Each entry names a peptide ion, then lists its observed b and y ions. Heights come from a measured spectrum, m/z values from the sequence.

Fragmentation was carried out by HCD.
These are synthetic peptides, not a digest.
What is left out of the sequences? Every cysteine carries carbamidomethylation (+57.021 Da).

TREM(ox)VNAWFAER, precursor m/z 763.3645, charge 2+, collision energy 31
175.119 100 y1
258.156 20 b2
304.162 5 y2
375.199 7 y3
387.199 8 b3
522.267 18 y4
633.302 6 b5
708.346 24 y5
779.383 21 y6
818.383 9 b7
893.426 40 y7
992.495 20 y8
1004.462 17 b8
1222.567 8 b10
1268.573 8 y10
1351.610 9 b11

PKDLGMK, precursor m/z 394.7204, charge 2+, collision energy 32
147.113 91 y1
226.155 37 b2
278.153 100 y2
335.175 46 y3
341.182 20 b3
346.194 2 y6(2+)
448.259 67 y4
454.266 2 b4
511.287 8 b5
563.286 100 y5
642.328 7 b6
691.381 97 y6

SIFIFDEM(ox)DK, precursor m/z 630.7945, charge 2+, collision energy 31
147.113 1 y1
201.123 46 b2
262.140 3 y2
348.192 38 b3
400.660 2 y6(2+)
409.175 8 y3
461.276 3 b4
538.218 14 y4
653.245 21 y5
800.313 100 y6
913.397 34 y7
1060.466 48 y8

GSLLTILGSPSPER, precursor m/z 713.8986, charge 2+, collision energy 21
175.119 2 y1
258.145 11 b3
371.229 12 b4
401.214 7 y3
472.277 13 b5
488.246 2 y4
528.788 2 y10(2+)
585.299 31 y5
641.872 2 y12(2+)
672.331 32 y6
698.445 25 b7
729.353 100 y7
755.466 8 b8
842.437 43 y8
955.521 13 y9
1026.583 1 b11
1056.568 15 y10
1169.652 2 y11

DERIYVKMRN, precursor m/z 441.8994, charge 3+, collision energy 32
133.061 3 y1
201.093 2 b3(2+)
245.077 3 b2
274.652 13 y4(2+)
289.162 8 y2
324.187 6 y5(2+)
339.166 3 b5(2+)
401.178 38 b3
405.718 4 y6(2+)
420.202 89 y3
462.260 3 y7(2+)
514.262 66 b4
540.311 7 y8(2+)
548.297 100 y4
596.319 5 b9(2+)
604.832 3 y9(2+)
647.366 23 y5
677.325 75 b5
776.394 21 b6
810.429 3 y6
904.489 1 b7

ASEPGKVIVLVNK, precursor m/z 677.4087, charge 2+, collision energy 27
147.113 7 y1
159.076 4 b2
261.156 27 y2
288.119 3 b3
360.224 10 y3
391.724 5 b8(2+)
441.258 3 b9(2+)
473.308 10 y4
533.853 100 y10(2+)
572.377 6 y5
598.374 10 y11(2+)
641.890 6 y12(2+)
669.357 6 b7
782.441 90 b8
784.529 11 y7
881.509 14 b9
969.646 5 y9
994.593 15 b10
1066.698 28 y10
1093.662 12 b11
1207.704 4 b12

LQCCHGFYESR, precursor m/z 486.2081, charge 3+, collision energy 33
175.119 14 y1
242.150 15 b2
262.151 49 y2
277.632 3 y4(2+)
391.194 18 y3
448.206 49 y7(2+)
528.222 21 y8(2+)
554.257 36 y4
608.237 60 y9(2+)
672.266 11 y10(2+)
701.325 25 y5
758.347 100 y6
895.406 42 y7
1055.436 15 y8

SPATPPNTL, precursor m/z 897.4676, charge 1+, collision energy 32
185.092 2 b2
256.129 3 b3
357.177 3 b4
444.245 11 y4
541.298 100 y5
642.346 3 y6

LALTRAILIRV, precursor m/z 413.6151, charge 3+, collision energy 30
118.086 2 y1
185.128 11 b2
387.271 2 y3
420.793 2 y7(2+)
471.316 15 y8(2+)
500.355 5 y4
527.858 89 y9(2+)
555.361 3 b5
563.377 100 y10(2+)
613.440 1 y5
626.398 1 b6
684.477 3 y6
739.482 2 b7
852.567 1 b8

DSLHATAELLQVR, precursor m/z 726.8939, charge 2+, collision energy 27
175.119 9 y1
203.066 2 b2
274.187 4 y2
316.150 1 b3
402.246 9 y3
453.209 53 b4
515.330 8 y4
524.246 42 b5
569.322 100 y10(2+)
625.294 16 b6
625.864 15 y11(2+)
628.414 12 y5
669.380 17 y12(2+)
696.331 6 b7
757.457 18 y6
825.374 8 b8
828.494 30 y7
929.541 76 y8
938.458 6 b9
1000.579 90 y9
1051.542 5 b10
1137.637 14 y10
1179.600 3 b11
1278.669 2 b12

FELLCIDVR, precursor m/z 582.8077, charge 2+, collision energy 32
175.119 8 y1
274.187 73 y2
277.118 100 b2
331.668 3 y5(2+)
388.210 1 y6(2+)
389.214 15 y3
390.202 39 b3
444.752 1 y7(2+)
502.298 20 y4
503.286 5 b4
662.329 81 y5
775.413 49 y6
776.401 11 b6
888.497 72 y7
1017.540 13 y8

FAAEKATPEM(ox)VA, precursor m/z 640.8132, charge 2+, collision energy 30
189.123 47 y2
219.113 100 b2
290.150 20 b3
336.159 20 y3
419.193 18 b4
473.237 37 b9(2+)
546.755 75 b10(2+)
562.254 61 y5
618.325 18 b6
663.302 8 y6
719.372 93 b7
862.434 13 y8
945.468 69 b9
991.477 10 y9
1062.514 39 y10
1092.503 57 b10
1133.551 9 y11